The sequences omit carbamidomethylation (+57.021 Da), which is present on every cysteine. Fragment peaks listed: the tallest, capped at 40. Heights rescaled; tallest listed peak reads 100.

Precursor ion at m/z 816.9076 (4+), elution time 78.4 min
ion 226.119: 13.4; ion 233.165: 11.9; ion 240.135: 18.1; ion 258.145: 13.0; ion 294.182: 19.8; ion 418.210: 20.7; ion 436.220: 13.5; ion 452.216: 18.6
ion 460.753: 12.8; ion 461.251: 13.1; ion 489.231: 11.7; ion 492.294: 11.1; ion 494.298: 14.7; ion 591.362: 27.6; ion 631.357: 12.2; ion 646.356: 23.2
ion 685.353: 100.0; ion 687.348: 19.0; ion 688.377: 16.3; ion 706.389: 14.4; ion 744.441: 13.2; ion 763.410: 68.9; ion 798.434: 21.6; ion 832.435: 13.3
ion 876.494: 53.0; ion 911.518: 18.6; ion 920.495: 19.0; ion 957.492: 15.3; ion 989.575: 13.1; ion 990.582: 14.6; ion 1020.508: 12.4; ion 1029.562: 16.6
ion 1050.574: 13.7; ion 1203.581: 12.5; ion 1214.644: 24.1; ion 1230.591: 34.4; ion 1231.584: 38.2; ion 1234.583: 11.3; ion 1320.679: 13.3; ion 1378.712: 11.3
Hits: unknown
Precursor neutral mass: 3263.601 Da

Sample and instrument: The sample is from Homo sapiens. The sample: strain: MDA-MB-231; material: conditioned medium (secretome); health: breast cancer; time: 48 h conditioning. Digestion protease: trypsin. MS used: Q Exactive HF.